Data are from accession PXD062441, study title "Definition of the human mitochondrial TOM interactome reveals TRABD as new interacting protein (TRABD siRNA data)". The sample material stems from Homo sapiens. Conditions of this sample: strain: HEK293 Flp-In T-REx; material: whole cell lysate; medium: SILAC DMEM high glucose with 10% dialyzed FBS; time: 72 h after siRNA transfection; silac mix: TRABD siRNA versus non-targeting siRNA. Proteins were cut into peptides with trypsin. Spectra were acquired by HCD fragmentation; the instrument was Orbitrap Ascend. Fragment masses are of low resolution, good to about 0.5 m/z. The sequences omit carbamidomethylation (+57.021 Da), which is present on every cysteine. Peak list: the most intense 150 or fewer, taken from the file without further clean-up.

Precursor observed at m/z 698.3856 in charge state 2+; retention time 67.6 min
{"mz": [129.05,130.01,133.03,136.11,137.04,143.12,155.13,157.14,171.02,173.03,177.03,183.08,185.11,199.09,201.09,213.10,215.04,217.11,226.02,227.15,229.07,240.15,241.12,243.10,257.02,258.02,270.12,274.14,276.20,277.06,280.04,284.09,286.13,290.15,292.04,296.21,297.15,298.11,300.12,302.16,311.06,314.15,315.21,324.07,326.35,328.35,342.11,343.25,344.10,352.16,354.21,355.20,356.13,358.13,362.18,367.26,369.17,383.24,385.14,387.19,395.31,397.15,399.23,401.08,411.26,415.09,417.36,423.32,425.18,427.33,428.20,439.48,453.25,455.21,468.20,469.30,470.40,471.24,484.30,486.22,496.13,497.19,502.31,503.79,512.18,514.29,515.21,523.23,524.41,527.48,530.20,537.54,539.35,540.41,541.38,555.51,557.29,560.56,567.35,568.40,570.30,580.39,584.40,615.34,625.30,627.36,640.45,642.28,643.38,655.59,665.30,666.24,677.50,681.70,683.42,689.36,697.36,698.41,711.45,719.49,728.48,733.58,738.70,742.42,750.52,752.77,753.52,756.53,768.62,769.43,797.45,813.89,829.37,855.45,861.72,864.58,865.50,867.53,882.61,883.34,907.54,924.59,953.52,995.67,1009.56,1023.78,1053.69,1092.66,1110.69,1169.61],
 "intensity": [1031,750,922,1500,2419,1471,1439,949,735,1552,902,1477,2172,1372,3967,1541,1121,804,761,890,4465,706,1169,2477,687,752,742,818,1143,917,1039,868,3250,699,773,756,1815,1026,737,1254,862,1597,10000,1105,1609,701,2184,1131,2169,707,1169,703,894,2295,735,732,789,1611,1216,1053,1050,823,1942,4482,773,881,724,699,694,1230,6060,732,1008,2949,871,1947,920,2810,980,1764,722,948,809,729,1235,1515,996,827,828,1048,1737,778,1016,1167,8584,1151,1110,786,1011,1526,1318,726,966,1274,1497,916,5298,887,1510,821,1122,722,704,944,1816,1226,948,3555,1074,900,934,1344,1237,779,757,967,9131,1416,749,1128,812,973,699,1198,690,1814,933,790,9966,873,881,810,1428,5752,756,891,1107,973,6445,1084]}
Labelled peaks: 155.13 is y1 or b2-H2O, 173.03 is b2, 286.13 is b3, 297.15 is y2-H2O, 315.21 is y2, 383.24 is b4-H2O, 401.08 is b4, 411.26 is y3-NH3, 428.20 is y3, 514.29 is b5, 541.38 is y4, 625.30 is b6-H2O, 640.45 is y5, 643.38 is b6, 689.36 is precursor-H2O++, 753.52 is y6, 855.45 is b8, 864.58 is y7-H2O, 882.61 is y7, 995.67 is y8, 1092.66 is y9-H2O, 1110.69 is y9
Likeliest peptide: GDLDLELVLLCK(+8.01), very strong
Formula: C55[13C]6H106N12[15N]2O20S | Share of listed intensity explained: 37% | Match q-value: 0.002 | Measured neutral mass: 1394.757 Da | Stretches of unproven order: G1-D2, C11-K12